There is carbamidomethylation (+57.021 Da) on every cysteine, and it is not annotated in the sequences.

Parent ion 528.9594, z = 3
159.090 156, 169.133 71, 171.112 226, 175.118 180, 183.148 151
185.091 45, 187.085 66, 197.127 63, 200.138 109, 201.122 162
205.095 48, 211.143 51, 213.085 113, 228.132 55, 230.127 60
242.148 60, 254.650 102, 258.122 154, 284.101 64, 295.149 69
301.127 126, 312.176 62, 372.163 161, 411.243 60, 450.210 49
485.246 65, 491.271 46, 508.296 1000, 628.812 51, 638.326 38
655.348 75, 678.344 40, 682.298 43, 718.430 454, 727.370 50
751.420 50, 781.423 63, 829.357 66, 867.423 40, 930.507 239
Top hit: AVAWNLPDPIPVHR [almost certain, 99%]
Elemental formula: C74H113N21O18
Theoretical neutral mass: 1583.8572 Da
Matched intensity: 84%
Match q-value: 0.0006
Measured neutral mass: 1583.856 Da
Interpreted peaks:
y1 +R	175.118
y2 +H	312.176
y3 +V	411.243
y4 +P	508.296
y4(2+)	254.650
y6 +PI	718.430
y8 +PD	930.507
b2 +AV	171.112
b3 +A	242.148
b6 +WNL	655.348
b8 +PD	867.423
y2-NH3	295.149
y4-NH3	491.271
b6-NH3	638.326
internal-PV-CO	169.133
internal-LP-CO	183.148
internal-PD-CO	185.091
internal-PV	197.127
internal-NL-CO	200.138
internal-LP	211.143
internal-PD	213.085
internal-NL	228.132
internal-AW-CO	230.127
internal-AW	258.122
internal-WN	301.127
internal-AWN	372.163
internal-AWNL	485.246
immonium W	159.090

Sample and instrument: The digest was prepared with trypsin. MS/MS acquired on Q Exactive.